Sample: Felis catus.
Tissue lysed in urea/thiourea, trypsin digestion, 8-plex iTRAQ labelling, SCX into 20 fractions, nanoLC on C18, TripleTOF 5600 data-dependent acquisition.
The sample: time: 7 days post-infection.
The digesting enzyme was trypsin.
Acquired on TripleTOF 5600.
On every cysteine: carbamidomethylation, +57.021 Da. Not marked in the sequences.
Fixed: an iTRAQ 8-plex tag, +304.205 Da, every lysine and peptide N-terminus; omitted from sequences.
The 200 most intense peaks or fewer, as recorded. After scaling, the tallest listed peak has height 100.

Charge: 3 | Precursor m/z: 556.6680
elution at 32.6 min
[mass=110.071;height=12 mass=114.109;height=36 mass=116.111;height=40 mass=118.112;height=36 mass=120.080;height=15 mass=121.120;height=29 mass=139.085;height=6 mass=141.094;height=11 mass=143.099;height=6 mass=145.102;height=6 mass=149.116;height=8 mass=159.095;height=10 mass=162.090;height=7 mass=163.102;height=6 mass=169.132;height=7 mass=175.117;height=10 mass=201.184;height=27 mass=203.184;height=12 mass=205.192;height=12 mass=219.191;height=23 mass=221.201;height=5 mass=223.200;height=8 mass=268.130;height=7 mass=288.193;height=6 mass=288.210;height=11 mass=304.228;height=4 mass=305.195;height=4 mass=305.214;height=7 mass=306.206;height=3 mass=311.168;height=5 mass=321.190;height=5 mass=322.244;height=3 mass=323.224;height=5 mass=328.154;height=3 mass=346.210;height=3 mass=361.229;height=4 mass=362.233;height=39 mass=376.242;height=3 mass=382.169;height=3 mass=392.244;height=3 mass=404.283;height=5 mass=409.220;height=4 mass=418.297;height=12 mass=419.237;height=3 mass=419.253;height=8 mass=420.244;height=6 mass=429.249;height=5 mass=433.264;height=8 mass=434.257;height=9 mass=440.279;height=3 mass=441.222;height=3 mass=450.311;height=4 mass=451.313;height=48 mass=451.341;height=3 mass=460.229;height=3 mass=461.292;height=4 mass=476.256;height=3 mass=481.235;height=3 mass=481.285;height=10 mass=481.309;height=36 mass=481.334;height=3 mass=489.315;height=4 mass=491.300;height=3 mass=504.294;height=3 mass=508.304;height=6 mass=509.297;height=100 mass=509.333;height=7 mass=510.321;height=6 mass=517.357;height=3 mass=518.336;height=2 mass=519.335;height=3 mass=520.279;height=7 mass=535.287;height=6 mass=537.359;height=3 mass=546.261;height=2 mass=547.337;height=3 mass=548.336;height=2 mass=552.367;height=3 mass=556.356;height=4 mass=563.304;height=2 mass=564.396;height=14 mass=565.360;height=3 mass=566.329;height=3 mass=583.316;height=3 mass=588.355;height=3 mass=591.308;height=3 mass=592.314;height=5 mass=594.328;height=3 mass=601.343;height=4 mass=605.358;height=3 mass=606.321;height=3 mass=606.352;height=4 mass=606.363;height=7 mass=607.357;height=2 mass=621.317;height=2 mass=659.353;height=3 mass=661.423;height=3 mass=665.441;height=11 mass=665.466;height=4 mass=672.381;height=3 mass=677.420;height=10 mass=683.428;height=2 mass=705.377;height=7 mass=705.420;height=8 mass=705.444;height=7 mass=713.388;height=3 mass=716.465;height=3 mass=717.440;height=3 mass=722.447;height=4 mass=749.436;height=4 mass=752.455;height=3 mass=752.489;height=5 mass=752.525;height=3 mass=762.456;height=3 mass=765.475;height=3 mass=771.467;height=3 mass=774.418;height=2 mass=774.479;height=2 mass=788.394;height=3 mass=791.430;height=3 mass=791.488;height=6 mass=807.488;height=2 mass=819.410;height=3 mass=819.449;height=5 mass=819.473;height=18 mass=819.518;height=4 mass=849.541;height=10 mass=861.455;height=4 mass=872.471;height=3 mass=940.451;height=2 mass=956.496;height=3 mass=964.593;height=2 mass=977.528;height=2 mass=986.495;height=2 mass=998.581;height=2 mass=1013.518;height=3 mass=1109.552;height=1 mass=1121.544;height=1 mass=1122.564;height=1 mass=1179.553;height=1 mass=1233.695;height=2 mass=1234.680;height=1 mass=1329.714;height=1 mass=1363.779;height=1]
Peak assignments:
y1: 451.313
y2: 564.396
y3: 665.441
y4: 752.489
y5: 849.541
b1: 362.233
b2: 509.297
b3: 606.352
b4: 705.420
b5: 819.473
b2-H2O: 491.300
a2: 481.309
a4: 677.420
internal PVN: 311.168
reporter ion: 114.109
reporter ion: 116.111
reporter ion: 118.112
reporter ion: 121.120
b3 13C: 607.357
Rank 1: GFPVNPSTLK, 0.99
Monoisotopic mass: 1666.9868 Da
Precursor error: -2.8 ppm
Bond coverage: 9 of 9
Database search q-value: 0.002
Protein: PH domain-containing protein (PHLDB2, A0ABI7XD50)
Location: 839-848
Organism: Felis catus
Measured neutral mass: 1666.982 Da